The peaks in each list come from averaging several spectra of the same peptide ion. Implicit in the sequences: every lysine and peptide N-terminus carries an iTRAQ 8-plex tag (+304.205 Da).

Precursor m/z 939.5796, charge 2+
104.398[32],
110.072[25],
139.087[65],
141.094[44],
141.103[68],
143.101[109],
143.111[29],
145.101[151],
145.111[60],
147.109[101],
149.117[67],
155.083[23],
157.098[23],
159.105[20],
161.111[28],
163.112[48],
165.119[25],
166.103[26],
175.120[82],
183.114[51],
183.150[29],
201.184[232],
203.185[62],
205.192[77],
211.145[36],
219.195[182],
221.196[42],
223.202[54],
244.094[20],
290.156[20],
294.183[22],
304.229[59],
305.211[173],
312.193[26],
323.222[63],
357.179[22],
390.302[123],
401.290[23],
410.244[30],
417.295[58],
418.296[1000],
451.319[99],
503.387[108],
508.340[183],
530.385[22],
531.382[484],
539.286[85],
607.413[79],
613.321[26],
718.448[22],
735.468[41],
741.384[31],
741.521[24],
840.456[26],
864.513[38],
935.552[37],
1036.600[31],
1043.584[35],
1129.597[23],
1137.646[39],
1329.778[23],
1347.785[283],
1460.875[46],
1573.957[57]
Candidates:
1. LIPLTTAEQVGK (99%)
PTMs: only the fixed ones
Calculated monoisotopic mass: 1877.1447 Da
Intensity explained: 57%
Backbone bonds with an ion: 10 of 11
From protein: Glucosamine-6-phosphate deaminase (nagB, P0A759)
Protein positions: 3-14
Residues whose order the peaks leave open: P3-L4
Ions assigned: y_1 at 451.319; y_2 at 508.340; y_3 at 607.413; y_4 at 735.468; y_5 at 864.513; y_6 at 935.552; y_7 at 1036.600; y_8 at 1137.646; y_10 at 1347.785; y_11 at 1460.875; b_1 at 418.296; b_2 at 531.382; b_4 at 741.521; y_4-NH3 at 718.448; y_10-H2O at 1329.778; a_1 at 390.302; a_2 at 503.387; int(VG) at 157.098; int(IP-CO) at 183.150; int(IP) at 211.145; int(PLT-H2O) at 294.183; int(PLT) at 312.193; int(EQV) at 357.179; int(PLTTAE) at 613.321; tag ion at 305.211

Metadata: The sample was sourced from Escherichia coli. Fragmentation was done with HCD.